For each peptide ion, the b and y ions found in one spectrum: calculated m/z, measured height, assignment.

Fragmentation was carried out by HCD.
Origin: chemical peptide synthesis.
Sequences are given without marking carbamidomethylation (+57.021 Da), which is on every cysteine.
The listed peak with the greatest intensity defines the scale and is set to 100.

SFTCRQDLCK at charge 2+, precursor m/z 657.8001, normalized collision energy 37
<147.113, 21> y1
<235.108, 17> b2
<307.143, 45> y2
<336.155, 3> b3
<420.228, 11> y3
<448.190, 3> b7^2+
<490.226, 2> y7^2+
<504.732, 1> b8^2+
<535.254, 3> y4
<540.750, 6> y8^2+
<614.284, 3> y9^2+
<652.287, 8> b5
<663.313, 2> y5
<780.346, 3> b6
<819.414, 2> y6
<895.373, 100> b7
<979.445, 9> y7
<1008.457, 20> b8
<1080.492, 19> y8
<1168.487, 6> b9
<1227.561, 1> y9

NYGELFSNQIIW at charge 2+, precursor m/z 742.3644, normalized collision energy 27
<205.097, 100> y1
<278.114, 15> b2
<318.181, 65> y2
<464.178, 13> b4
<577.262, 12> b5
<724.330, 21> b6
<1053.464, 60> b9
<1166.548, 58> b10
<1279.632, 11> b11

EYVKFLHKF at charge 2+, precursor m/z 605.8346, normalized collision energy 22
<166.086, 2> y1
<293.113, 14> b2
<294.181, 23> y2
<392.182, 5> b3
<410.247, 1> y6^2+
<431.240, 9> y3
<459.248, 1> b7^2+
<459.782, 12> y7^2+
<520.277, 1> b4
<523.295, 100> b8^2+
<541.313, 10> y8^2+
<544.324, 4> y4
<667.345, 3> b5
<691.393, 10> y5
<780.429, 5> b6
<819.488, 17> y6
<917.488, 19> b7
<918.556, 12> y7

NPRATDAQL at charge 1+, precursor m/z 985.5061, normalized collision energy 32
<212.103, 2> b2
<368.204, 11> b3
<655.316, 100> b6
<726.353, 8> b7
<774.410, 15> y7
<854.411, 13> b8
<871.463, 5> y8

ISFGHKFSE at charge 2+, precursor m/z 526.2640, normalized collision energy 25
<148.060, 14> y1
<201.123, 29> b2
<235.092, 17> y2
<324.161, 3> y5^2+
<348.192, 1> b3
<352.672, 5> y6^2+
<382.161, 3> y3
<405.213, 3> b4
<409.221, 3> b7^2+
<426.206, 80> y7^2+
<452.737, 20> b8^2+
<469.722, 100> y8^2+
<510.256, 14> y4
<542.272, 6> b5
<647.315, 15> y5
<670.367, 7> b6
<704.336, 46> y6
<817.436, 13> b7
<851.405, 48> y7
<904.468, 8> b8
<938.437, 40> y8

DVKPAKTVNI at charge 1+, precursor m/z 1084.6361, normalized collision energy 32
<246.145, 5> y2
<343.198, 3> b3
<440.250, 7> b4
<511.287, 13> b5
<574.356, 26> y5
<639.382, 23> b6
<645.393, 5> y6
<740.430, 22> b7
<742.446, 100> y7
<839.499, 34> b8
<870.541, 23> y8
<953.541, 20> b9
<969.609, 15> y9

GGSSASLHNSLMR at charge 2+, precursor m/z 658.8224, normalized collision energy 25
<175.119, 19> y1
<289.114, 5> b4
<306.159, 8> y2
<360.151, 9> b5
<379.192, 8> y6^2+
<419.243, 4> y3
<435.734, 7> y7^2+
<447.183, 7> b6
<479.250, 25> y8^2+
<506.276, 14> y4
<514.769, 19> y9^2+
<558.285, 30> y10^2+
<560.267, 11> b7
<601.801, 26> y11^2+
<620.318, 50> y5
<630.312, 8> y12^2+
<697.326, 22> b8
<757.377, 100> y6
<811.369, 10> b9
<870.461, 34> y7
<898.401, 4> b10
<957.493, 53> y8
<1011.485, 7> b11
<1028.531, 18> y9
<1115.563, 4> y10
<1142.526, 16> b12